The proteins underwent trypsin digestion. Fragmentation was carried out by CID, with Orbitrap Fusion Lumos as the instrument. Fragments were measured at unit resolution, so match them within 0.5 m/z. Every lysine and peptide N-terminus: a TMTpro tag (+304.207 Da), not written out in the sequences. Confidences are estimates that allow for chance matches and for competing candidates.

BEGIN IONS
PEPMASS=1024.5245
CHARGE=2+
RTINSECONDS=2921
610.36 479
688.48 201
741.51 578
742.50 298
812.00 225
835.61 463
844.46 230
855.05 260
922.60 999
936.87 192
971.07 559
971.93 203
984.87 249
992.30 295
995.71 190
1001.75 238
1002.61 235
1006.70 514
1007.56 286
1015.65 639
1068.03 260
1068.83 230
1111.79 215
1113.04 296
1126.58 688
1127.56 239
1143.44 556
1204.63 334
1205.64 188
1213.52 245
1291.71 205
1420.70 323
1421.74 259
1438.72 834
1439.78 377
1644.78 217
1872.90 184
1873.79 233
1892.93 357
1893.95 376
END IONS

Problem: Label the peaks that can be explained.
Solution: 610.36 = y6, 844.46 = y8, 1126.58 = y11, 1213.52 = y12, 1644.78 = y16, 688.48 = b4, 835.61 = b5, 922.60 = b6, 1204.63 = b9, 1291.71 = b10, 1438.72 = b11, 1892.93 = b16, 1001.75 = b7-H2O, 1420.70 = b11-H2O, 1015.65 = prec-H2O^2, 1127.56 = y11 iso1, 1205.64 = b9 iso1, 1439.78 = b11 iso1, 1893.95 = b16 iso1

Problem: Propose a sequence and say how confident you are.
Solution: VGLNFSPGQSFPASQAH
ID confidence: very high
Competing matches: none

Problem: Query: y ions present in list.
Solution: y6, y8, y11, y12 and y16.

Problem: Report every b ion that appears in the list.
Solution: b4, b5, b6, b9, b10, b11 and b16.